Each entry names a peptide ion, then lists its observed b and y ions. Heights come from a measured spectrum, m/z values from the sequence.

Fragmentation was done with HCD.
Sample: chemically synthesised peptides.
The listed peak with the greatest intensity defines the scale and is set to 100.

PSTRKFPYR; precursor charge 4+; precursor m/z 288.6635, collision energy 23
    (582.3035, 2) "y4"
    (484.2773, 6) "y7²⁺"
    (435.2350, 69) "y3"
    (433.7534, 3) "y6²⁺"
    (359.2057, 27) "b6²⁺"
    (352.1979, 100) "y8³⁺"
    (338.1823, 54) "y2"
    (323.1873, 5) "y7³⁺"
    (291.6554, 5) "y4²⁺"
    (285.6715, 9) "b5²⁺"
    (272.1572, 3) "b7³⁺"
    (239.8063, 6) "b6³⁺"
    (218.1212, 32) "y3²⁺"
    (175.1190, 31) "y1"

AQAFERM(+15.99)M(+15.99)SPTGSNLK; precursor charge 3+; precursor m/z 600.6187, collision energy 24
    (1084.4551, 2) "b9"
    (997.4230, 1) "b8"
    (864.9058, 1) "y15²⁺"
    (850.3876, 1) "b7"
    (803.4258, 3) "y8"
    (800.8765, 100) "y14²⁺"
    (765.3580, 28) "y13²⁺"
    (716.3937, 15) "y7"
    (691.8238, 11) "y12²⁺"
    (627.3025, 5) "y11²⁺"
    (619.3409, 1) "y6"
    (549.2519, 1) "y10²⁺"
    (547.2511, 1) "b5"
    (542.7311, 3) "b9²⁺"
    (518.2933, 1) "y5"
    (499.2151, 1) "b8²⁺"
    (475.7342, 1) "y9²⁺"
    (461.2718, 1) "y4"
    (425.6974, 1) "b7²⁺"
    (418.2085, 1) "b4"
    (402.2165, 1) "y8²⁺"
    (374.2398, 1) "y3"
    (358.7005, 5) "y7²⁺"
    (271.1401, 11) "b3"
    (260.1969, 1) "y2"
    (200.1030, 34) "b2"
    (147.1128, 1) "y1"

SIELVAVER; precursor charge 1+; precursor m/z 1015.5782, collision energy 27
    (841.4666, 7) "b8"
    (712.4240, 24) "b7"
    (686.4196, 80) "y6"
    (613.3555, 55) "b6"
    (573.3355, 6) "y5"
    (542.3184, 41) "b5"
    (474.2671, 12) "y4"
    (443.2500, 50) "b4"
    (403.2299, 6) "y3"
    (330.1660, 24) "b3"
    (304.1616, 8) "y2"
    (201.1234, 6) "b2"
    (175.1190, 100) "y1"

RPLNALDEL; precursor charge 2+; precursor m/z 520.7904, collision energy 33
    (909.4789, 48) "b8"
    (780.4363, 100) "b7"
    (665.4093, 42) "b6"
    (552.3253, 48) "b5"
    (481.2881, 14) "b4"
    (390.7218, 4) "b7²⁺"
    (376.1714, 2) "y3"
    (367.2452, 5) "b3"
    (333.2083, 1) "b6²⁺"
    (276.6663, 8) "b5²⁺"
    (261.1445, 3) "y2"
    (254.1611, 5) "b2"
    (241.1477, 1) "b4²⁺"
    (132.1019, 27) "y1"

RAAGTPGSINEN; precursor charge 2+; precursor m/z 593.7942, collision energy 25
    (1054.5276, 13) "b11"
    (959.4429, 1) "y10"
    (925.4850, 19) "b10"
    (888.4058, 1) "y9"
    (831.3843, 1) "y8"
    (811.4421, 41) "b9"
    (730.3366, 33) "y7"
    (698.3580, 20) "b8"
    (633.2839, 1) "y6"
    (611.3260, 8) "b7"
    (554.3045, 1) "b6"
    (527.7675, 61) "b11²⁺"
    (489.2303, 5) "y4"
    (463.2462, 14) "b10²⁺"
    (457.2518, 100) "b5"
    (406.2247, 5) "b9²⁺"
    (376.1463, 32) "y3"
    (356.2041, 4) "b4"
    (349.6826, 4) "b8²⁺"
    (306.1666, 1) "b7²⁺"
    (299.1826, 5) "b3"
    (277.6559, 1) "b6²⁺"
    (262.1034, 16) "y2"
    (133.0608, 22) "y1"

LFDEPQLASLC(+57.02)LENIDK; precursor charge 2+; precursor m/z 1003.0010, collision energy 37
    (1891.9106, 1) "y16"
    (1744.8422, 1) "y15"
    (1500.7727, 12) "y13"
    (1403.7198, 2) "y12"
    (1387.6926, 3) "b12"
    (1275.6613, 23) "y11"
    (1162.5773, 36) "y10"
    (1091.5402, 40) "y9"
    (1004.5081, 17) "y8"
    (1001.4938, 1) "b9"
    (914.4618, 2) "b8"
    (891.4241, 42) "y7"
    (843.4247, 2) "b7"
    (750.8900, 2) "y13²⁺"
    (731.3934, 28) "y6"
    (730.3406, 5) "b6"
    (618.3093, 40) "y5"
    (602.2820, 9) "b5"
    (546.2737, 3) "y9²⁺"
    (505.2293, 16) "b4"
    (489.2667, 68) "y4"
    (376.1867, 100) "b3"
    (375.2238, 22) "y3"
    (262.1397, 63) "y2"
    (261.1598, 58) "b2"
    (147.1128, 23) "y1"

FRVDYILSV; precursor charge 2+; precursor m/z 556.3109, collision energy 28
    (994.5356, 17) "b8"
    (907.5036, 100) "b7"
    (794.4196, 99) "b6"
    (681.3355, 34) "b5"
    (518.2722, 10) "b4"
    (497.7715, 4) "b8²⁺"
    (454.2554, 2) "b7²⁺"
    (397.7134, 4) "b6²⁺"
    (318.2024, 8) "y3"
    (304.1768, 2) "b2"
    (205.1183, 84) "y2"
    (118.0863, 17) "y1"

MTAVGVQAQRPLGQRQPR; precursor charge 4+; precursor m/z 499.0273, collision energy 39
    (881.0032, 5) "y16²⁺"
    (845.4846, 12) "y15²⁺"
    (795.9504, 76) "y14²⁺"
    (767.4397, 17) "y13²⁺"
    (741.4114, 6) "y6"
    (717.9055, 57) "y12²⁺"
    (653.8762, 14) "y11²⁺"
    (621.3538, 40) "y17³⁺"
    (618.3576, 7) "y10²⁺"
    (587.6712, 100) "y16³⁺"
    (563.9922, 96) "y15³⁺"
    (531.9596, 10) "b15³⁺"
    (530.9694, 94) "y14³⁺"
    (511.9622, 13) "y13³⁺"
    (478.9394, 17) "y12³⁺"
    (476.2778, 19) "y8²⁺"
    (400.2303, 10) "y3"
    (304.1326, 7) "b3"
    (272.1717, 17) "y2"
    (233.0954, 20) "b2"
    (175.1190, 32) "y1"

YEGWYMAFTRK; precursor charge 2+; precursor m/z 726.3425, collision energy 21
    (1159.5717, 41) "y9"
    (916.4709, 61) "y7"
    (753.4076, 32) "y6"
    (699.2773, 10) "b5"
    (644.8108, 24) "y10²⁺"
    (622.3671, 22) "y5"
    (580.2895, 100) "y9²⁺"
    (551.7787, 16) "y8²⁺"
    (551.3300, 12) "y4"
    (536.2140, 17) "b4"
    (404.2616, 15) "y3"
    (350.1347, 11) "b3"
    (293.1132, 16) "b2"

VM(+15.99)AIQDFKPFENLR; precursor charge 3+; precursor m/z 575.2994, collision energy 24
    (1293.6586, 1) "y10"
    (1165.6000, 1) "y9"
    (1050.5731, 1) "y8"
    (949.4811, 1) "b8"
    (903.5047, 2) "y7"
    (821.3862, 3) "b7"
    (812.9113, 23) "y13²⁺"
    (775.4097, 32) "y6"
    (739.3936, 100) "y12²⁺"
    (718.8476, 1) "b12²⁺"
    (703.8750, 18) "y11²⁺"
    (678.3569, 2) "y5"
    (674.3178, 6) "b6"
    (647.3329, 18) "y10²⁺"
    (597.3048, 1) "b10²⁺"
    (583.3036, 5) "y9²⁺"
    (559.2908, 1) "b5"
    (531.2885, 1) "y4"
    (525.7902, 17) "y8²⁺"
    (523.7706, 1) "b9²⁺"
    (475.2442, 1) "b8²⁺"
    (452.2560, 4) "y7²⁺"
    (431.2323, 5) "b4"
    (402.2459, 1) "y3"
    (388.2085, 13) "y6²⁺"
    (318.1482, 11) "b3"
    (288.2030, 1) "y2"
    (247.1111, 20) "b2"
    (175.1190, 1) "y1"

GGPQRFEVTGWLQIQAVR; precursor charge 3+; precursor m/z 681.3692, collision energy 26
    (1328.6746, 10) "b12"
    (1215.5906, 20) "b11"
    (1171.6582, 6) "y10"
    (1070.6106, 16) "y9"
    (1029.5112, 25) "b10"
    (1013.5891, 7) "y8"
    (972.4897, 20) "b9"
    (871.4421, 26) "b8"
    (827.5098, 39) "y7"
    (785.4122, 11) "b14²⁺"
    (772.3737, 7) "b7"
    (728.8702, 13) "b13²⁺"
    (714.4257, 100) "y6"
    (664.8409, 15) "b12²⁺"
    (608.2989, 30) "b11²⁺"
    (586.3671, 50) "y5"
    (515.2593, 14) "b10²⁺"
    (486.7485, 7) "b9²⁺"
    (473.2831, 34) "y4"
    (414.2585, 6) "y7²⁺"
    (345.2245, 19) "y3"
    (274.1874, 6) "y2"
    (175.1190, 15) "y1"
    (115.0502, 2) "b2"

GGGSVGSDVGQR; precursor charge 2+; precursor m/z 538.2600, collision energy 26
    (961.4697, 1) "y10"
    (904.4483, 2) "y9"
    (817.4163, 20) "y8"
    (718.3478, 100) "y7"
    (716.3210, 1) "b9"
    (661.3264, 14) "y6"
    (617.2526, 1) "b8"
    (574.2944, 8) "y5"
    (509.7492, 1) "y11²⁺"
    (502.2256, 1) "b7"
    (481.2385, 2) "y10²⁺"
    (459.2674, 8) "y4"
    (452.7278, 2) "y9²⁺"
    (415.1936, 2) "b6"
    (409.2118, 4) "y8²⁺"
    (360.1990, 9) "y3"
    (359.6776, 1) "y7²⁺"
    (358.1721, 10) "b5"
    (303.1775, 1) "y2"
    (259.1037, 12) "b4"
    (175.1190, 2) "y1"
    (172.0717, 2) "b3"
    (115.0502, 1) "b2"

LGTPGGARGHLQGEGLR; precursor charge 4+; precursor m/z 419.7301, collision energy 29
    (772.4312, 1) "y7"
    (702.8763, 24) "y14²⁺"
    (694.8551, 1) "b15²⁺"
    (659.3471, 5) "y6"
    (654.3500, 19) "y13²⁺"
    (625.8392, 3) "y12²⁺"
    (601.8231, 1) "b13²⁺"
    (573.3123, 1) "b12²⁺"
    (531.2885, 9) "y5"
    (521.6097, 5) "y16³⁺"
    (502.6026, 8) "y15³⁺"
    (474.2671, 1) "y4"
    (468.9200, 100) "y14³⁺"
    (463.5725, 3) "b15³⁺"
    (452.7410, 1) "b10²⁺"
    (436.5691, 2) "y13³⁺"
    (386.7192, 2) "y7²⁺"
    (345.2245, 2) "y3"
    (330.1772, 1) "y6²⁺"
    (272.1605, 1) "b3"
    (175.1190, 3) "y1"
    (171.1128, 6) "b2"

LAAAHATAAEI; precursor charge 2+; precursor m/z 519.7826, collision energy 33
    (925.4738, 5) "y10"
    (907.4632, 61) "b10"
    (854.4366, 7) "y9"
    (783.3995, 1) "y8"
    (778.4206, 85) "b9"
    (712.3624, 2) "y7"
    (707.3835, 63) "b8"
    (636.3464, 33) "b7"
    (575.3035, 1) "y6"
    (535.2987, 36) "b6"
    (464.2616, 26) "b5"
    (454.2352, 3) "b10²⁺"
    (389.7140, 3) "b9²⁺"
    (354.1954, 8) "b8²⁺"
    (332.1816, 3) "y3"
    (327.2027, 2) "b4"
    (318.6768, 4) "b7²⁺"
    (261.1445, 9) "y2"
    (256.1656, 5) "b3"
    (185.1284, 24) "b2"
    (132.1019, 100) "y1"